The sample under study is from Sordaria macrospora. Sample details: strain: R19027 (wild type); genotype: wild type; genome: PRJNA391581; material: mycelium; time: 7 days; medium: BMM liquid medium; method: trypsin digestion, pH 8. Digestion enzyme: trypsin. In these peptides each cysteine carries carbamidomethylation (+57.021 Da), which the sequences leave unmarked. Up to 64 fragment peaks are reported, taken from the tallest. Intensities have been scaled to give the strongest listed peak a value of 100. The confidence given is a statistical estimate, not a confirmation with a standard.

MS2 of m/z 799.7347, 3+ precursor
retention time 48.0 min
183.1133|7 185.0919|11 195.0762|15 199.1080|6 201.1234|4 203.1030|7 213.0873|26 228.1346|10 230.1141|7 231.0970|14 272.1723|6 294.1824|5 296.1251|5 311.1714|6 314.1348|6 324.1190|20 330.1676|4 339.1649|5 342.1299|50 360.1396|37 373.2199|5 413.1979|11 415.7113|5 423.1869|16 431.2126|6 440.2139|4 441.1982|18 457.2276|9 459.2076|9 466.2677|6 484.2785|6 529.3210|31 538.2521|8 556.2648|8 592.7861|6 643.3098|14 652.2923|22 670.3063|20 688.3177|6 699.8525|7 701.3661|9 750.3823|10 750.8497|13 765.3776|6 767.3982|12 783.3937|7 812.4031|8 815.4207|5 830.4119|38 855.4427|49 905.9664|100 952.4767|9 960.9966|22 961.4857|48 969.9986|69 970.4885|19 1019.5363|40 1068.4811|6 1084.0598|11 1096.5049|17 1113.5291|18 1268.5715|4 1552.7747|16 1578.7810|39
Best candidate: ETEVQTLPTITAPADEGDRTPR [very high, 99%]
Monoisotopic mass: 2396.1819 Da; Explained intensity: 76%; Protein's organism: Sordaria macrospora; Observed mass: 2396.182 Da; Stretches of unproven order: E1-T2, L7-P8, P13-D15, G17-D18, P21-R22
Peaks accounted for: 199.1080 (PT internal), 203.1030 (a2), 213.0873 (b2-H2O), 228.1346 (VQ internal), 230.1141 (QT internal), 231.0970 (b2), 272.1723 (y2), 330.1676 (TEV internal), 342.1299 (b3-H2O), 360.1396 (b3), 373.2199 (y3), 415.7113 (y7²⁺), 431.2126 (a4), 441.1982 (b4-H2O), 459.2076 (b4), 484.2785 (PTITA internal), 529.3210 (y4), 592.7861 (y11²⁺), 643.3098 (y12²⁺), 670.3063 (b6-H2O), 688.3177 (b6), 699.8525 (y13²⁺), 701.3661 (y6), 750.3823 (y14²⁺), 783.3937 (b7-H2O), 812.4031 (y7-H2O), 830.4119 (y7), 855.4427 (y16²⁺), 905.9664 (y17²⁺), 960.9966 (y18-H2O²⁺), 961.4857 (y18-NH3²⁺), 969.9986 (y18²⁺), 1019.5363 (y19²⁺), 1084.0598 (y20²⁺), 1096.5049 (y10-NH3), 1113.5291 (y10), 1268.5715 (y12-NH3), 1578.7810 (y15-H2O)